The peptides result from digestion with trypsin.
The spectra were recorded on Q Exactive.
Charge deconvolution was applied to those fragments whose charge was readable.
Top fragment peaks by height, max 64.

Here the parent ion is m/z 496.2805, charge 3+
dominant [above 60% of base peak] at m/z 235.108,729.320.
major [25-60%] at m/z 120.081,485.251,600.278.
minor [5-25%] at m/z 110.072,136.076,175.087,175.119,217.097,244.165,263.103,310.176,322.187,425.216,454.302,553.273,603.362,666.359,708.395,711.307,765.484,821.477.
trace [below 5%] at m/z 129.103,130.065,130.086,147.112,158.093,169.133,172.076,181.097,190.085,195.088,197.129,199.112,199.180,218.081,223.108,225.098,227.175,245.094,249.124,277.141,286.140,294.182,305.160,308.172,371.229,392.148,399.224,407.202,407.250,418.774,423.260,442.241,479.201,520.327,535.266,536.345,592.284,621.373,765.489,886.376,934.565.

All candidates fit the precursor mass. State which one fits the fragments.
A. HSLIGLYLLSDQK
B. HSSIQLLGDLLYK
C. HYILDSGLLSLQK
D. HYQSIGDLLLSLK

B
How many b and y ions match? 3 for A, 12 for B, 2 for C and 1 for D.

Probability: 99%
Labelled peaks: y1 at 147.112; y2 at 310.176; y3 at 423.260; y4 at 536.345; y6 at 708.395; y7 at 821.477; y8 at 934.565; b2 at 225.098; b4 at 425.216; b5 at 553.273; b5 2+ at 277.141; b6 at 666.359; y1-H2O at 129.103; y1-NH3 at 130.086; b4-H2O at 407.202; b5-H2O at 535.266; immonium H at 110.072; immonium Y at 136.076